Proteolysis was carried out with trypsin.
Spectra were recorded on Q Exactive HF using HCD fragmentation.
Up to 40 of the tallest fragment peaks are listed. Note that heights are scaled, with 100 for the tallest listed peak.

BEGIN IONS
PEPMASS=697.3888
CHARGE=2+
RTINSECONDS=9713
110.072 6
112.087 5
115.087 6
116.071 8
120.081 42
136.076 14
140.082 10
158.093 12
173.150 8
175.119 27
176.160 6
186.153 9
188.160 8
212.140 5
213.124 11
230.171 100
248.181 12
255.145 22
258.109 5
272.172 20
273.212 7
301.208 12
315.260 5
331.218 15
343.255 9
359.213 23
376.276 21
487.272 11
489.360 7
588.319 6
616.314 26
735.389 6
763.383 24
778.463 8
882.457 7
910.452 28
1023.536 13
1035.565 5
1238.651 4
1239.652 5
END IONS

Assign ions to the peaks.
- 175.119: y1
- 272.172: y2
- 778.463: y6
- 1035.565: y8
- 359.213: b1
- 487.272: b2
- 616.314: b3
- 763.383: b4
- 910.452: b5
- 1023.536: b6
- 158.093: y1-NH3
- 255.145: y2-NH3
- 331.218: a1
- 588.319: a3
- 735.389: a4
- 882.457: a5
- 258.109: QE internal
- 112.087: imm. R-NH3
- 120.081: imm. F
- 230.171: whole tag

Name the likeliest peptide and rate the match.
(tmt)-EQEFFLVPR
Assignment confidence: 99%